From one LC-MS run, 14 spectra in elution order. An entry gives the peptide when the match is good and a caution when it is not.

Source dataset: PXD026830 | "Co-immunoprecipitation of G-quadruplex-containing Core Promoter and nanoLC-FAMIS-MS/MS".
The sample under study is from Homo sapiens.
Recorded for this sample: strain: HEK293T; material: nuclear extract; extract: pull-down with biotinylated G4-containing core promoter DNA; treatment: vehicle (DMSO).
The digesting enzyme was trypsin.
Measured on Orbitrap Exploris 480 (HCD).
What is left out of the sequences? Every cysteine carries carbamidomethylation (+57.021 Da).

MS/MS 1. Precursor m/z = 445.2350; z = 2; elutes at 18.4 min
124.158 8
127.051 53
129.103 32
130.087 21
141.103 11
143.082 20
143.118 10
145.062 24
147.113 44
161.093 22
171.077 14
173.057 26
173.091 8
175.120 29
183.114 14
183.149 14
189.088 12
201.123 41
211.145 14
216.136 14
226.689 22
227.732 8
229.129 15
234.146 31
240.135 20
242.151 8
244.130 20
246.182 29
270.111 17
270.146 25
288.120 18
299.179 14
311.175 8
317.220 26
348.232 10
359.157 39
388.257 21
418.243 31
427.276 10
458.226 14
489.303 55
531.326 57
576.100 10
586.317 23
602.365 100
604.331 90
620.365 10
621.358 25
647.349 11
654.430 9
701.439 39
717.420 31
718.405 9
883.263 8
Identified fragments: 147.113 (y1+), 246.182 (y2+), 317.220 (y3+), 388.257 (y4+), 489.303 (y5+), 604.331 (y6+), 717.420 (y7+), 173.057 (b2+), 129.103 (y1-H2O+), 130.087 (y1-NH3+), 586.317 (y6-H2O+), 145.062 (a2+), 242.151 (internal AAV), 244.130 (internal TAA), 270.111 (internal DTA-H2O), 288.120 (internal DTA), 359.157 (internal DTAA)
Shortlist: {"GDLDTAAVK": 0.99}
Molecular formula: C37H64N10O15 | Mass error: +0.2 ppm | Matched intensity: 41% | Source protein: DNA topoisomerase 2-beta (TOP2B, Q02880) | Protein positions: 1263-1271 | Residues whose order the peaks leave open: G1-D2

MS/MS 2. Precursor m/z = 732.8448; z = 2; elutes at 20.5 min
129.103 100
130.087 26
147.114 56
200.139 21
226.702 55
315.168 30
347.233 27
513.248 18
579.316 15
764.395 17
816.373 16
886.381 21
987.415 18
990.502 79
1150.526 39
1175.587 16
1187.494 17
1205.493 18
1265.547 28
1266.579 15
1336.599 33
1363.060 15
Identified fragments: 147.114 (y1+), 347.233 (y3+), 579.316 (y5+), 764.395 (y7+), 990.502 (y9+), 1150.526 (y10+), 1265.547 (y11+), 1336.599 (y12+), 200.139 (b2+), 315.168 (b3+), 886.381 (b8+), 987.415 (b9+), 1205.493 (b11+), 129.103 (y1-H2O+), 130.087 (y1-NH3+), 1187.494 (b11-H2O+)
Shortlist: {"KADCPENATMSLK": 0.99}
Molecular formula: C59H101N17O22S2 | Mass error: +0.1 ppm | Matched intensity: 80% | Source protein: Interferon-stimulated 20 kDa exonuclease-like 2 (ISG20L2, Q9H9L3) | Protein positions: 292-304 | Residues whose order the peaks leave open: P5-E6, N7-A8

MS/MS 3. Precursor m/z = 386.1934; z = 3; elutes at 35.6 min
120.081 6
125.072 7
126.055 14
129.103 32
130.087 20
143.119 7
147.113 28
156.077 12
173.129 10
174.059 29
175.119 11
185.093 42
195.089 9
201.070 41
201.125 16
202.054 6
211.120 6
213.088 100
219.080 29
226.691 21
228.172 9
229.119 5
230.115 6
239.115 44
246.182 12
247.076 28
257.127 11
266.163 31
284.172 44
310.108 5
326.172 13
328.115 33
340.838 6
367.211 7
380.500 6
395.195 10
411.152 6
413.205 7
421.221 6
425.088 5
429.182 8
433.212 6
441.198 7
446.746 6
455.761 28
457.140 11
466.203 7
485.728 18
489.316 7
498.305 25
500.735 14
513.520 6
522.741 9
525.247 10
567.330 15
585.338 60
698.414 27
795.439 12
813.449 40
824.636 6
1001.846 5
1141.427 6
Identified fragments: 147.113 (y1+), 284.172 (y2+), 498.305 (y4+), 585.338 (y5+), 813.449 (y7+), 247.076 (b2+), 129.103 (y1-H2O+), 130.087 (y1-NH3+), 266.163 (y2-H2O+), 367.211 (y3-H2O+), 567.330 (y5-H2O+), 795.439 (y7-H2O+), 446.746 (y8-H2O++), 219.080 (a2+), 326.172 (internal PDL), 328.115 (internal DPD), 413.205 (internal PDLS), 441.198 (internal DPDL)
Shortlist: {"MDPDLSLTHK": 0.99}
Molecular formula: C49H81N13O17S | Mass error: -0.9 ppm | Matched intensity: 41% | Source protein: Chromodomain-helicase-DNA-binding protein 1 (CHD1, O14646) | Protein positions: 1278-1287 | Residues whose order the peaks leave open: M1-D2, D4-L5, L7-T8

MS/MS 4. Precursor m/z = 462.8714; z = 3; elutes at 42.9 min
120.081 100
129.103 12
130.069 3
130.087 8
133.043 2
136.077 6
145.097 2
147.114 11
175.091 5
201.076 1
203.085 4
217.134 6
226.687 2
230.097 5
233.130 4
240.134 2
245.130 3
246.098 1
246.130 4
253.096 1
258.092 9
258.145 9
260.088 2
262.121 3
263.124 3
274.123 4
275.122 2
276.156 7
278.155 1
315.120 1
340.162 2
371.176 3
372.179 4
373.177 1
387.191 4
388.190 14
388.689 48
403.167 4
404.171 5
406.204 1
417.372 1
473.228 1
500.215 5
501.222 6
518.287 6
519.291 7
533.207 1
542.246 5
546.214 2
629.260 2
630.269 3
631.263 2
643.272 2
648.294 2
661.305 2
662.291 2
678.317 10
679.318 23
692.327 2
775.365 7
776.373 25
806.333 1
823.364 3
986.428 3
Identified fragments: 147.114 (y1+), 278.155 (y2+), 692.327 (y5+), 823.364 (y6+), 986.428 (y7+), 542.246 (y8++), 203.085 (b2+), 129.103 (y1-H2O+), 130.087 (y1-NH3+), 806.333 (y6-NH3+), 175.091 (a2+), 136.077 (Y immonium)
Shortlist: {"MATPYMNHYMK": 0.90}
Molecular formula: C61H91N15O16S3 | Mass error: -0.5 ppm | Matched intensity: 14% | Source protein: Zinc finger protein 280C (ZNF280C, Q8ND82) | Protein positions: 453-463 | Residues whose order the peaks leave open: M1-A2, N7-Y9

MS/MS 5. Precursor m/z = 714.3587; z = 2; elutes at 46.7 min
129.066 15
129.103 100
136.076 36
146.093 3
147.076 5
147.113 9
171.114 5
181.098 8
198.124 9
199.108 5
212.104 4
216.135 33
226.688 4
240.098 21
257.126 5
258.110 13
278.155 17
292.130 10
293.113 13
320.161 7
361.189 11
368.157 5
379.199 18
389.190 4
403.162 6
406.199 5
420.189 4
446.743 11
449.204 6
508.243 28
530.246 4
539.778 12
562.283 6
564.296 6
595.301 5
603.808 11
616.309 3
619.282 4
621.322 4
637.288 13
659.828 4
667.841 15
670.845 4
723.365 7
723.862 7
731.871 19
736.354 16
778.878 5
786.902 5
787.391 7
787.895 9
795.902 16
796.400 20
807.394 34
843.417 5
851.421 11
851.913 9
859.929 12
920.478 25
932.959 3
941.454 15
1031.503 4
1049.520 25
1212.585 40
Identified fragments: 147.113 (y1+), 278.155 (y2+), 637.288 (y5+), 736.354 (y6+), 807.394 (y7+), 1049.520 (y9+), 1212.585 (y10+), 670.845 (y11++), 216.135 (b2+), 379.199 (b3+), 508.243 (b4+), 621.322 (b5+), 920.478 (b8+), 129.103 (y1-H2O+), 389.190 (y3-H2O+), 619.282 (y5-H2O+), 1031.503 (y9-H2O+), 198.124 (b2-H2O+), 199.108 (b2-NH3+), 361.189 (b3-H2O+), 171.114 (internal AV), 293.113 (internal YE), 406.199 (internal YEI), 136.076 (Y immonium)
Shortlist: {"SKYEIAVETEMK": 0.99}
Molecular formula: C62H102N14O22S | Mass error: +1.0 ppm | Matched intensity: 57% | Source protein: Replication factor C subunit 1 (RFC1, P35251) | Protein positions: 487-498 | Residues whose order the peaks leave open: T9-E10

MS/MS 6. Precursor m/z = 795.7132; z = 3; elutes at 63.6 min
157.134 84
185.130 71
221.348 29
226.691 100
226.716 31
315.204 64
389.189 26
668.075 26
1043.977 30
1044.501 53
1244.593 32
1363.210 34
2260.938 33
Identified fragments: 315.204 (y3+), 1244.593 (y13+), 1043.977 (y19++), 185.130 (b2+), 157.134 (a2+)
Shortlist: {"ALNPYQYQYHGVNGSAGSYPAK": 0.60}

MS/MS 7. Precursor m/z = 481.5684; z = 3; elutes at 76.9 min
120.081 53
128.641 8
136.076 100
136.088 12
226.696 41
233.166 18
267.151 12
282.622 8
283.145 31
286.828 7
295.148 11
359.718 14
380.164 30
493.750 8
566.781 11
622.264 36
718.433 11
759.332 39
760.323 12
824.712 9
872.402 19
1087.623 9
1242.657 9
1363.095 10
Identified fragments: 622.264 (y5+), 759.332 (y6+), 380.164 (y6++), 872.402 (y7+), 566.781 (y9++), 283.145 (a2+), 120.081 (F immonium), 136.076 (Y immonium)
Shortlist: {"YFFLIHCEGTR": 0.90}
Molecular formula: C67H95N17O17S | Mass error: +1.5 ppm | Matched intensity: 62% | Source protein: 1-acyl-sn-glycerol-3-phosphate acyltransferase delta (AGPAT4, Q9NRZ5) | Protein positions: 169-179 | Residues whose order the peaks leave open: Y1-F2, F3-L4, C7-R11

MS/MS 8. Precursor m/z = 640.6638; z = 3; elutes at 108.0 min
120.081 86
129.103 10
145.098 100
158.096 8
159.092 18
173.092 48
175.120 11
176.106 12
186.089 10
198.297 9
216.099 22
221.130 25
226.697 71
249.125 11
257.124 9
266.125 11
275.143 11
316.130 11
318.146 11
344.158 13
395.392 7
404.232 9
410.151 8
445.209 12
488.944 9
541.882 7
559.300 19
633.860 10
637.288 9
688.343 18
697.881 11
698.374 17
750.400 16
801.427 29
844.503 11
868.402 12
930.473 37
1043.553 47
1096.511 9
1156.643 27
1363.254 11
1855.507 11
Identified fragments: 559.300 (y4+), 688.343 (y5+), 801.427 (y6+), 930.473 (y7+), 1043.553 (y8+), 1156.643 (y9+), 750.400 (y12++), 173.092 (b2+), 129.103 (y1-H2O+), 404.232 (y3-H2O+), 697.881 (y11-H2O++), 698.374 (y11-NH3++), 145.098 (a2+), 216.099 (internal SQ), 221.130 (internal FT-CO), 249.125 (internal FT), 257.124 (internal QQ), 266.125 (internal HQ), 344.158 (internal SQQ), 445.209 (internal TSQQ), 120.081 (F immonium)
Shortlist: {"TAFTSQQLLELEHQFK": 0.99}
Molecular formula: C87H134N22O27 | Mass error: -4.8 ppm | Matched intensity: 68% | Source protein: Motor neuron and pancreas homeobox protein 1 (MNX1, P50219) | Protein positions: 246-261 | Residues whose order the peaks leave open: T1-A2, F3-T4, S5-Q7, H13-K16

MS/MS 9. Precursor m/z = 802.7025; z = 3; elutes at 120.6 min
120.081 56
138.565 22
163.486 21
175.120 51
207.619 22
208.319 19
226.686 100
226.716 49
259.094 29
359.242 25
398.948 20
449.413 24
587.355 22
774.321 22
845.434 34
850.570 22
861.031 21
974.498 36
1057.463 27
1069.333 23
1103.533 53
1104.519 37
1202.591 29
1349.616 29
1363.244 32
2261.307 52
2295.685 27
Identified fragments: 175.120 (y1+), 359.242 (y3+), 587.355 (y5+), 845.434 (y7+), 974.498 (y8+), 1103.533 (y9+), 1202.591 (y10+), 774.321 (b8+), 1057.463 (b11+), 120.081 (F immonium)
Shortlist: {"QLGDSSGEGPEFVEEEEEVALR": 0.90}
Molecular formula: C101H156N26O42 | Mass error: -0.6 ppm | Matched intensity: 39% | Source protein: Chromodomain-helicase-DNA-binding protein 4 (CHD4, Q14839) | Protein positions: 81-102 | Residues whose order the peaks leave open: Q1-E8, G9-E11, E18-V19, A20-L21

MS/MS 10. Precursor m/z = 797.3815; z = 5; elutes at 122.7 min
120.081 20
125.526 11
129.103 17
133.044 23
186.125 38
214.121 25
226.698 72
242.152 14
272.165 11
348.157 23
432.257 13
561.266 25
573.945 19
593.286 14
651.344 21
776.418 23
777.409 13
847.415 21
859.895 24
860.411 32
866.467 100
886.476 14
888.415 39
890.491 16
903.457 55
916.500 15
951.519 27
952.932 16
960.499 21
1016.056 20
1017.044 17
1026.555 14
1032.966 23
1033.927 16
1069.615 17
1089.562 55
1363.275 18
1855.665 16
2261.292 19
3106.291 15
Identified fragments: 432.257 (y4+), 776.418 (y7+), 1026.555 (y9+), 651.344 (y12++), 859.895 (y15++), 888.415 (y16++), 952.932 (y17++), 1032.966 (y18++), 903.457 (b15++), 120.081 (F immonium), 133.044 (C(cam) immonium)
Shortlist: {"KEYVCQLCEKPGSLLLCEGPCCGAFHLACLGLSR": 0.90}
Molecular formula: C169H272N48O51S6 | Mass error: +5.5 ppm | Matched intensity: 27% | Source protein: Histone-lysine N-methyltransferase NSD2 (NSD2, O96028) | Protein positions: 666-699 | Residues whose order the peaks leave open: K1-L15, P20-C22, G23-F25, H26-L27, A28-L30, G31-R34

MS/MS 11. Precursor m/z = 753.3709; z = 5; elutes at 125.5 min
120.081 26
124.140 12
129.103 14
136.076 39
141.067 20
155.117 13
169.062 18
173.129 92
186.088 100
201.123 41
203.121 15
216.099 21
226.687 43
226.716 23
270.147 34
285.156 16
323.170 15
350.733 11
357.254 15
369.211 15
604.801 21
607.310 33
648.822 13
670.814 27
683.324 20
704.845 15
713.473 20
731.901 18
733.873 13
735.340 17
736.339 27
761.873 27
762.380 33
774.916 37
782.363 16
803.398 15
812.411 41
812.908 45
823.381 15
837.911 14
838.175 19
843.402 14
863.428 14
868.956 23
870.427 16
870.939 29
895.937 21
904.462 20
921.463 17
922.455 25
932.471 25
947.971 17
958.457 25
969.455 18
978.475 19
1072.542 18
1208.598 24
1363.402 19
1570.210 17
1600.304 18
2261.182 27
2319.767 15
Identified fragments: 357.254 (y3+), 958.457 (y8+), 1208.598 (y10+), 604.801 (y10++), 704.845 (y12++), 761.873 (y14++), 812.411 (y15++), 868.956 (y16++), 904.462 (y17++), 947.971 (y18++), 932.471 (y26+++), 186.088 (b2+), 285.156 (b3+), 978.475 (b18++), 129.103 (y1-H2O+), 803.398 (y15-H2O++), 895.937 (y17-NH3++), 169.062 (b2-NH3+), 969.455 (b18-H2O++), 216.099 (internal TGG), 120.081 (F immonium), 762.380 (y14++ iso1), 812.908 (y15++ iso1)
Shortlist: {"ANVMSSQLHSLTHFSDISALTGGTVHLDEDQNPIK": 0.90}
Molecular formula: C161H256N46O56S | Mass error: -3.7 ppm | Matched intensity: 40% | Source protein: Neuroguidin (NGDN, Q8NEJ9) | Protein positions: 262-296 | Residues whose order the peaks leave open: A1-N2, M4-H9, S10-I17, T24-V25, H26-L27, D28-N32, P33-K35

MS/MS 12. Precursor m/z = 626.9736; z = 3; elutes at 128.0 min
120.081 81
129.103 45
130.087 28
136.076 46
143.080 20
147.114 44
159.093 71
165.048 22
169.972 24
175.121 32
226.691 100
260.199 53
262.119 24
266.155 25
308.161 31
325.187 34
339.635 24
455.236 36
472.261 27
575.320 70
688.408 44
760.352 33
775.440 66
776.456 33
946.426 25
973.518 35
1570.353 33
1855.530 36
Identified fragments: 147.114 (y1+), 260.199 (y2+), 575.320 (y4+), 688.408 (y5+), 775.440 (y6+), 325.187 (b3+), 472.261 (b4+), 760.352 (b7+), 129.103 (y1-H2O+), 130.087 (y1-NH3+), 308.161 (b3-NH3+), 455.236 (b4-NH3+), 120.081 (F immonium), 159.093 (W immonium)
Shortlist: {"NPLFCGAENTSLWELK": 0.99}
Molecular formula: C84H127N21O26S | Mass error: +0.4 ppm | Matched intensity: 58% | Source protein: CCAAT/enhancer-binding protein zeta (CEBPZ, Q03701) | Protein positions: 702-717 | Residues whose order the peaks leave open: N1-L3, C5-A7, E8-T10, W13-E14

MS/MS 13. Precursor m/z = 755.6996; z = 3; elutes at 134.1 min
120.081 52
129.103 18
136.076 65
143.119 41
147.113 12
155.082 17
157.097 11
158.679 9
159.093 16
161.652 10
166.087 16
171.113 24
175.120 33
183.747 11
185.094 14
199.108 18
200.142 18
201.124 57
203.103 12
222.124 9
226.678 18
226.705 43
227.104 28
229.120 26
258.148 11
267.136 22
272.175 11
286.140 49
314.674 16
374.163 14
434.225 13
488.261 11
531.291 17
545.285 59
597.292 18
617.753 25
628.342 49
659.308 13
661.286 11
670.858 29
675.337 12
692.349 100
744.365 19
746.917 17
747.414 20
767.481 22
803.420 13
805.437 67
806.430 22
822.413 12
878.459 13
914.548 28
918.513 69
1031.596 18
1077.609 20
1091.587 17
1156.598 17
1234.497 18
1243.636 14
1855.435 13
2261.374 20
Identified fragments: 175.120 (y1+), 488.261 (y4+), 545.285 (y5+), 692.349 (y6+), 805.437 (y7+), 918.513 (y8+), 1031.596 (y9+), 659.308 (b5+), 1234.497 (b10+), 675.337 (y6-NH3+), 272.175 (a2+), 120.081 (F immonium), 159.093 (W immonium)
Shortlist: {"WLACQSMDNQILIFGAQNR": 0.90}
Molecular formula: C98H153N29O29S2 | Mass error: -2.7 ppm | Matched intensity: 32% | Source protein: Pre-mRNA-processing factor 17 (CDC40, O60508) | Protein positions: 475-493 | Residues whose order the peaks leave open: W1-Q5, S6-Q10, A16-N18

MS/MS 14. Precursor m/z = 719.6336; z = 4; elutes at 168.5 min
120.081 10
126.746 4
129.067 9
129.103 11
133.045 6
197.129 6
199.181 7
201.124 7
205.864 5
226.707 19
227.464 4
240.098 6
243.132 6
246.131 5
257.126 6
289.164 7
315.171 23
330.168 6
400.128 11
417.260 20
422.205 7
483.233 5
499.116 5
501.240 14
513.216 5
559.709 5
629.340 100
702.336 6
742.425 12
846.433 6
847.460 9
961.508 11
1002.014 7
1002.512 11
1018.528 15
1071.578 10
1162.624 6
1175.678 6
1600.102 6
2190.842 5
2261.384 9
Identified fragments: 417.260 (y3+), 629.340 (y5+), 315.171 (y5++), 742.425 (y6+), 1071.578 (y9+), 257.126 (b2+), 846.433 (b14++), 129.103 (y1-H2O+), 240.098 (b2-NH3+), 400.128 (b3-NH3+), 513.216 (b4-NH3+), 1002.014 (b17-H2O++), 330.168 (internal LDT), 483.233 (internal PDNR), 120.081 (F immonium), 133.045 (C(cam) immonium), 1002.512 (b17-H2O++ iso1)
Shortlist: {"QQCLMALDTFKELLITDLLPDNRK": 0.90}
Molecular formula: C126H211N33O39S2 | Mass error: +2.4 ppm | Matched intensity: 59% | Source protein: CCAAT/enhancer-binding protein zeta (CEBPZ, Q03701) | Protein positions: 280-303 | Residues whose order the peaks leave open: C3-L14, T16-L18, P20-D21, N22-K24